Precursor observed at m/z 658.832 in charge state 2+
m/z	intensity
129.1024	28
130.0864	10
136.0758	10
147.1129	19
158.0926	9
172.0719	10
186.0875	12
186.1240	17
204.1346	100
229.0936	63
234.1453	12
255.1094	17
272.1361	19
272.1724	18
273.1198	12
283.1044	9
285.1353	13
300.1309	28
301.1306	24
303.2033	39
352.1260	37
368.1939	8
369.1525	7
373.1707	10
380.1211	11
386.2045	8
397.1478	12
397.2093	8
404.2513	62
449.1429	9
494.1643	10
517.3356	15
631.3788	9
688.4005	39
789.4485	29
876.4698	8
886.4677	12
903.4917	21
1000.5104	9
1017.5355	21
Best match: GGNANNTGNITVGK
Probability correct: 99%
Elemental formula: C52H89N19O21; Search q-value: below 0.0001; Protein match: Autotransporter domain-containing protein (HMPREF0397_1414, D5RDX9); Residues: 1655-1668; Residues the ladder does not order: G1-N3
Identified fragments:
129.1024	28	y1-H2O
130.0864	10	y1-NH3
136.0758	10	n/a
147.1129	19	y1
158.0926	9	NA-CO internal
172.0719	10	GN internal
186.0875	12	NA internal
186.1240	17	y2-H2O
204.1346	100	y2
229.0936	63	b3
234.1453	12	n/a
255.1094	17	NTG-H2O internal
272.1361	19	a4
272.1724	18	n/a
273.1198	12	NTG internal
283.1044	9	b4-NH3
285.1353	13	n/a
300.1309	28	b4
301.1306	24	n/a
303.2033	39	y3
352.1260	37	n/a
368.1939	8	n/a
369.1525	7	n/a
373.1707	10	n/a
380.1211	11	n/a
386.2045	8	TGNI internal
397.1478	12	b5-NH3
397.2093	8	n/a
404.2513	62	y4
449.1429	9	n/a
494.1643	10	n/a
517.3356	15	y5
631.3788	9	y6
688.4005	39	y7
789.4485	29	y8
876.4698	8	n/a
886.4677	12	y9-NH3
903.4917	21	y9
1000.5104	9	y10-NH3
1017.5355	21	y10

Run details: The biological source of the sample is Fusobacterium nucleatum subsp. nucleatum ATCC 23726. Recorded for this sample: strain: ATCC 23726; material: cells; genome: NZ_CP028109.1. Enzyme used for proteolysis: trypsin. Fragment spectra were generated by HCD and measured on Orbitrap Fusion.